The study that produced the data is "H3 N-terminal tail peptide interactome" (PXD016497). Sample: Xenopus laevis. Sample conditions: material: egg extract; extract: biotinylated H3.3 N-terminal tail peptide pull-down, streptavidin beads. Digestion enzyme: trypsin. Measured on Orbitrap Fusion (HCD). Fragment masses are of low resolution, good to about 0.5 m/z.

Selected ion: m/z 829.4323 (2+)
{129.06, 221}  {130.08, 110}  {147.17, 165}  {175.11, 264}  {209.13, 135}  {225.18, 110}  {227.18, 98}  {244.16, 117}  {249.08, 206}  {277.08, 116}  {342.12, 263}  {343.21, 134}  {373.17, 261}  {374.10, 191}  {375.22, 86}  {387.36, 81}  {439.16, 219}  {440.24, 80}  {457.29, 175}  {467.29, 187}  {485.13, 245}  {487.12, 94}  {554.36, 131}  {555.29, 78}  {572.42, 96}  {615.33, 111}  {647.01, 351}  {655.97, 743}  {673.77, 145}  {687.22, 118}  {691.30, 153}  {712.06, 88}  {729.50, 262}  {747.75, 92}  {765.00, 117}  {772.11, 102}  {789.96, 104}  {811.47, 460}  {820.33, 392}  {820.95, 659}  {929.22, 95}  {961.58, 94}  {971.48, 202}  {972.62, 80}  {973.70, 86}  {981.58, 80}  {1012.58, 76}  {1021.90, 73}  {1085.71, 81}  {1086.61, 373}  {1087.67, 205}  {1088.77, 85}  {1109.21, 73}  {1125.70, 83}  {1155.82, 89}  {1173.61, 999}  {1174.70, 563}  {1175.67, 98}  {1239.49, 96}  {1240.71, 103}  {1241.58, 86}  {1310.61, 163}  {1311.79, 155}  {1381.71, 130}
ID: EFAHSDLENTLILR
Confidence: almost certain
Mods: none
Theoretical neutral mass: 1656.8471 Da
Precursor error: +1.8 ppm
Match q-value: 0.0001
From protein: Transferrin receptor protein 1 (tfrc.L, A0A1L8G9X7)
Location: 674-687
Neutral mass: 1656.850 Da
Residues the ladder does not order: L7-E8, T10-L13
Peaks accounted for:
{129.06, 221} [?]  {130.08, 110} [?]  {147.17, 165} [?]  {175.11, 264} [y1]  {209.13, 135} [?]  {225.18, 110} [?]  {227.18, 98} [?]  {244.16, 117} [?]  {249.08, 206} [a2]  {277.08, 116} [b2]  {342.12, 263} [?]  {343.21, 134} [?]  {373.17, 261} [?]  {374.10, 191} [?]  {375.22, 86} [?]  {387.36, 81} [?]  {439.16, 219} [?]  {440.24, 80} [?]  {457.29, 175} [a4]  {467.29, 187} [b4-H2O]  {485.13, 245} [b4]  {487.12, 94} [?]  {554.36, 131} [b5-H2O]  {555.29, 78} [?]  {572.42, 96} [b5]  {615.33, 111} [y5]  {647.01, 351} [y11-H2O(2+)]  {655.97, 743} [y11(2+)]  {673.77, 145} [?]  {687.22, 118} [b6]  {691.30, 153} [y12(2+)]  {712.06, 88} [?]  {729.50, 262} [y6]  {747.75, 92} [?]  {765.00, 117} [y13(2+)]  {772.11, 102} [?]  {789.96, 104} [?]  {811.47, 460} [?]  {820.33, 392} [parent-H2O(2+)]  {820.95, 659} [?]  {929.22, 95} [b8]  {961.58, 94} [?]  {971.48, 202} [y8]  {972.62, 80} [y8+i]  {973.70, 86} [?]  {981.58, 80} [?]  {1012.58, 76} [?]  {1021.90, 73} [?]  {1085.71, 81} [?]  {1086.61, 373} [y9]  {1087.67, 205} [y9+i]  {1088.77, 85} [?]  {1109.21, 73} [?]  {1125.70, 83} [?]  {1155.82, 89} [?]  {1173.61, 999} [y10]  {1174.70, 563} [y10+i]  {1175.67, 98} [?]  {1239.49, 96} [b11-H2O]  {1240.71, 103} [?]  {1241.58, 86} [?]  {1310.61, 163} [y11]  {1311.79, 155} [y11+i]  {1381.71, 130} [y12]